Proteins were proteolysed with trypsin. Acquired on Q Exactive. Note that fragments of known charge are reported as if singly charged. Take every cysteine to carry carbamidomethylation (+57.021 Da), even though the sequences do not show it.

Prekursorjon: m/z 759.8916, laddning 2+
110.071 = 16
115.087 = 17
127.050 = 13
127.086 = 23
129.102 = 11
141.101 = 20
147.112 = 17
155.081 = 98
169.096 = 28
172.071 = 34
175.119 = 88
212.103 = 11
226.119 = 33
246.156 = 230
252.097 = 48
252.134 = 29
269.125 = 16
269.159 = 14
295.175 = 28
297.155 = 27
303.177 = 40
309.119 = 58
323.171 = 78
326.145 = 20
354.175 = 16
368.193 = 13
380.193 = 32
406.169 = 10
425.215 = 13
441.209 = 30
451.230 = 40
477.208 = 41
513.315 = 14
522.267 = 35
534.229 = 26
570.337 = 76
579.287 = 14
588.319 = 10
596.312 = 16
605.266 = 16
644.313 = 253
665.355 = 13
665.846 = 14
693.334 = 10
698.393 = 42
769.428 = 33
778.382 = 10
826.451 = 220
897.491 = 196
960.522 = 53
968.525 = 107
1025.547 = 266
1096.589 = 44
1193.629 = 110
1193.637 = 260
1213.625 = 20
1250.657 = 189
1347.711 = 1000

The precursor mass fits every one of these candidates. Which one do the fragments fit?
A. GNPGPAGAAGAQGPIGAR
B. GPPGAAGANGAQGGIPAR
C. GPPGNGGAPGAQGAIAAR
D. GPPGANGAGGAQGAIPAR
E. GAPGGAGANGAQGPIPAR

Selected: A, GNPGPAGAAGAQGPIGAR. The counts of b and y ions that match are 19 for A, 13 for B, 5 for C, 8 for D and 3 for E.

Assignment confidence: high
Assignments: 1347.711 [y16], 1025.547 [y12], 1193.637 [y14], 246.156 [y2], 826.451 [y9], 897.491 [y10], 1250.657 [y15], 968.525 [y11], 155.081 [PG internal], 175.119 [y1], 323.171 [PGPA internal], 570.337 [y6], 309.119 [b4-NH3], 252.097 [b3-NH3], 1096.589 [y13], 698.393 [y7], 477.208 [b6-NH3], 451.230 [PGPAGA internal], 303.177 [y3], 172.071 [b2], 769.428 [y8], 226.119 [GPA internal], 380.193 [PGPAG internal], 252.134 [PGP internal], 169.096 [PA internal], 297.155 [PAGA internal], 534.229 [b7-NH3], 127.086 [PG-CO internal], 326.145 [b4], 141.101 [PA-CO internal], 354.175 [AQGP internal], 605.266 [b8-NH3], 269.125 [b3], 665.846 [y16-NH3^2], 513.315 [y5], 368.193 [PAGAA internal], 425.215 [PAGAAG internal], 212.103 [NP internal], 406.169 [b5-NH3], 693.334 [b9]